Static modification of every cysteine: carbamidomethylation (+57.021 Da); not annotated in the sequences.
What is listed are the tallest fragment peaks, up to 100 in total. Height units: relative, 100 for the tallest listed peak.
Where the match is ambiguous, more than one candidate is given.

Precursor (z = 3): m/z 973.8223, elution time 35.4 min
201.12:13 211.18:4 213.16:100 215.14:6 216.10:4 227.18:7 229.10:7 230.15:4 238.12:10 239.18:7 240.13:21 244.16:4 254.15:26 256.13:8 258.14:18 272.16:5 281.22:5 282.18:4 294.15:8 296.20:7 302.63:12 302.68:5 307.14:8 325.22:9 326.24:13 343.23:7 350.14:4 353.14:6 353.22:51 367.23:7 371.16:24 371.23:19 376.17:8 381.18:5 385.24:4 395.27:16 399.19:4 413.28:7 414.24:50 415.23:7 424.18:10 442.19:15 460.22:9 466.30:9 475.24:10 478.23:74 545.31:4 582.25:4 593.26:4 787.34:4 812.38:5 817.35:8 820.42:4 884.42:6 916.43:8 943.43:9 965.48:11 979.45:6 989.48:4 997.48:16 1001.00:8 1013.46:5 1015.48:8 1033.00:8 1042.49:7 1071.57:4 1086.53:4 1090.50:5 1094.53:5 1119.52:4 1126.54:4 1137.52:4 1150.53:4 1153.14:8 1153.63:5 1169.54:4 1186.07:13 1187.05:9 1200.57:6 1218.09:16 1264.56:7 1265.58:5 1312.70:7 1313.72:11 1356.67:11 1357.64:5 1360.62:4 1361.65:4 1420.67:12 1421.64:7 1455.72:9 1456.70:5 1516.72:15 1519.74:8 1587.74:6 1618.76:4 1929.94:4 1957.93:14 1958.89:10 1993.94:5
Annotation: {"294.15": "y2 +M[Oxidation]K", "381.18": "y3 +S", "478.23": "y4 +P", "593.26": "y5 +D", "884.42": "y7 +KY", "1013.46": "y8 +E", "1150.53": "y9 +H", "1264.56": "y10 +N", "1420.67": "y12 +GV", "1519.74": "y13 +V", "1618.76": "y14 +V", "1993.94": "y17 +PMF", "997.48": "y17^2", "1033.00": "y18^2 +A", "1090.50": "y19^2 +D", "1169.54": "y21^2 +SA", "1218.09": "y22^2 +P", "213.16": "b2 +VI", "326.24": "b3 +I", "413.28": "b4 +S", "230.15": "y2-CH4SO", "414.24": "y4-CH4SO", "460.22": "y4-H2O", "820.42": "y7-CH4SO", "1086.53": "y9-CH4SO", "1200.57": "y10-CH4SO", "1455.72": "y13-CH4SO", "1929.94": "y17-CH4SO", "965.48": "y17-CH4SO^2", "1001.00": "y18-CH4SO^2", "1186.07": "y22-CH4SO^2", "395.27": "b4-H2O", "466.30": "b5-H2O", "238.12": "internal-SAP-H2O", "254.15": "internal-ISA-H2O", "256.13": "internal-SAP", "272.16": "internal-ISA", "371.16": "internal-PSAD", "376.17": "internal-PMF", "385.24": "internal-IISA", "442.19": "internal-PSADA", "475.24": "internal-PMFV"}
Candidates, best first: {"VIISAPSADAPMFVVGVNHEKYDPSM[Oxidation]K picked at isotope +1": "near certain"}
Mods: oxidation on M26 | Chemical formula: C130H204N32O40S2 | Calculated monoisotopic mass: 2917.4354 Da | Share of listed intensity explained: 55% | Cleavages seen: 19 of 26 | Protein match: Glyceraldehyde-3-phosphate dehydrogenase (EmuJ_000254600, A0A087W2E9) | Organism: Echinococcus multilocularis | Order not fixed by the main ion series: V1-I2, S7-A8, P11-F13, G16-V17, K21-Y22, M26-K27

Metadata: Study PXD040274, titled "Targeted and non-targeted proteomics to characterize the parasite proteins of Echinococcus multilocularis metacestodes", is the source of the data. The biological source of the sample is Echinococcus multilocularis. Conditions of this sample: material: metacestode vesicle tissue; method: nanoLC C18, Q Exactive, data-dependent label-free. Peptides were produced with trypsin as the protease. Fragmentation method: HCD.